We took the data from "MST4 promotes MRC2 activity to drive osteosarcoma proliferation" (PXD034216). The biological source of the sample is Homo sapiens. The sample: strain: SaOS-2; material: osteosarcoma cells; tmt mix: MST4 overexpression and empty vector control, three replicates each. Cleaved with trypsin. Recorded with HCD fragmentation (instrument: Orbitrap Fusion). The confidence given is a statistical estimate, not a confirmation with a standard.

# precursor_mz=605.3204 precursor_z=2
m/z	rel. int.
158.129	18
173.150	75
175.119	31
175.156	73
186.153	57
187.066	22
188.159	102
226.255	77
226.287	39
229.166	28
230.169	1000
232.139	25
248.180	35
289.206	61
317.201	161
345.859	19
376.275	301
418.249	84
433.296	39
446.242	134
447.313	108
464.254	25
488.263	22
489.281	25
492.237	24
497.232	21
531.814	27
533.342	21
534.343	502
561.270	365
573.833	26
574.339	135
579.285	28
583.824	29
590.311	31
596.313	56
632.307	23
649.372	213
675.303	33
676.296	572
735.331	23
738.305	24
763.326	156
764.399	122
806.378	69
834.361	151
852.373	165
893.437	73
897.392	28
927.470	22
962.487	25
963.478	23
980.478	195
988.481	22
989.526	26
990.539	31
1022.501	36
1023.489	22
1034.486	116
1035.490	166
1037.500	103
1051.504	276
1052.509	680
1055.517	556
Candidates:
1) (+229.16)-SEDDSAK(+229.16) (near certain, 99%)
Molecular formula: C44[13C]8H86N10[15N]2O20
Calculated mass: 1208.6290 Da
Error: -2.3 ppm
Bonds covered: 6 of 6
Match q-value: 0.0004
Observed mass: 1208.626 Da
Stretches of unproven order: none
Fragment ions: cleaved tag = 230.169 | b4 = 676.296 | y3 = 534.343 | b3 = 561.270 | y1 = 376.275 | y4 = 649.372 | b1 = 317.201 | b5 = 763.326 | b6 = 834.361 | b2 = 446.242 | y5 = 764.399 | y2 = 447.313 | a2 = 418.249 | y6 = 893.437 | a1 = 289.206 | precursor-H2O^2+ = 596.313 | a5 = 735.331